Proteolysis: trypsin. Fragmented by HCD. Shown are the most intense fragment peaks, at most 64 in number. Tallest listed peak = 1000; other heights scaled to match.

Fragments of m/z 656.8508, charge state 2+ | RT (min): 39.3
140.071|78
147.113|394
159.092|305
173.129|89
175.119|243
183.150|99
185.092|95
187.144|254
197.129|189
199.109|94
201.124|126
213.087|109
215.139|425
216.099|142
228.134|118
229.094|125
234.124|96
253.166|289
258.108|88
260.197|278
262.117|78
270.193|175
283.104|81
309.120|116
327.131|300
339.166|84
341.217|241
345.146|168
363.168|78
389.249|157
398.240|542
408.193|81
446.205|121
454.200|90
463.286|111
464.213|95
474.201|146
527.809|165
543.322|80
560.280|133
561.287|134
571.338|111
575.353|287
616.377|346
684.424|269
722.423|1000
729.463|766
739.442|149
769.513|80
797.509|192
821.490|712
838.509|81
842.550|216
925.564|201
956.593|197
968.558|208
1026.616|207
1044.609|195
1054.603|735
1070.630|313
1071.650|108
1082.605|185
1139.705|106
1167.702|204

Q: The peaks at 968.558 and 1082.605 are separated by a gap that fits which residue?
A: Measured gap 114.047 versus residue mass 114.043: a match to asparagine (N).

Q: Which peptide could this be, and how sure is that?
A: {"ETNFVFSSLLR": "firm, 99%"}

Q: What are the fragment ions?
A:
722.423  y6
821.490  y7
327.131  b3-H2O
575.353  y5
175.119  y1
968.558  y8
1082.605  y9
270.193  y2-H2O
474.201  b4-H2O
213.087  b2-H2O
363.168  internal-TNF
Looks chimeric with: EINNILNIITR (2+), giving y3 389.249, y5 616.377, y6 729.463, y7 842.550, y8 956.593, y9 1070.630